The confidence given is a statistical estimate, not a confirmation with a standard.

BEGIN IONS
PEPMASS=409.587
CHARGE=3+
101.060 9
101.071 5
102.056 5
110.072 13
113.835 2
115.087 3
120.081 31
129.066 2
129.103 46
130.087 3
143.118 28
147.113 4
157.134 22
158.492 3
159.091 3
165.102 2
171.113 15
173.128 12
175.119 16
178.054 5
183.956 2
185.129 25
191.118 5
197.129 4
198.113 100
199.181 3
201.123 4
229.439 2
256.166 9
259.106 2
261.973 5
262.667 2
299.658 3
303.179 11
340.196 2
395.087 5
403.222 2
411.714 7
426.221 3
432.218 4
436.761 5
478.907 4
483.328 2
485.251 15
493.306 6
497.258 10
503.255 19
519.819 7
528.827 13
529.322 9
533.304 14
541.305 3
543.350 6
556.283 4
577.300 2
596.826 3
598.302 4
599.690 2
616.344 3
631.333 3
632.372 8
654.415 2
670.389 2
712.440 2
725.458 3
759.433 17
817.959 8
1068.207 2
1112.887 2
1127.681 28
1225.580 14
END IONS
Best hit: VAALIKEVNKAA
Match confidence: very high
Modified residues: none
Theoretical neutral mass: 1225.7394 Da
Share of listed intensity explained: 20%
Bonds covered: 8 of 11
Protein: Small ribosomal subunit protein bS16 (rpsP, P0A7T5)
Location: 71-82
Taxon: Escherichia coli
Neutral mass: 1225.739 Da
Identified fragments: 102.056 is Imm-E; 143.118 is a2; 171.113 is b2; 403.222 is y4; 436.761 is y8++; 493.306 is y9++; 519.819 is y10-H2O++; 528.827 is y10++; 631.333 is y6; 725.458 is b7; 759.433 is y7; 1127.681 is y11

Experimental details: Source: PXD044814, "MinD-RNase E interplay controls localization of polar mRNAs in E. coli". Sample source (organism): Escherichia coli. Experimental condition: strain: chi1488 (minicell-producing); material: minicells (cell poles); extract: anti-GFP pull-down of MS2-GFP-bound RNA, on-bead tryptic digest. Protease used: trypsin. Spectrometer: Q Exactive Plus. Fragment peaks have been charge-reduced to 1+ wherever their charge could be determined.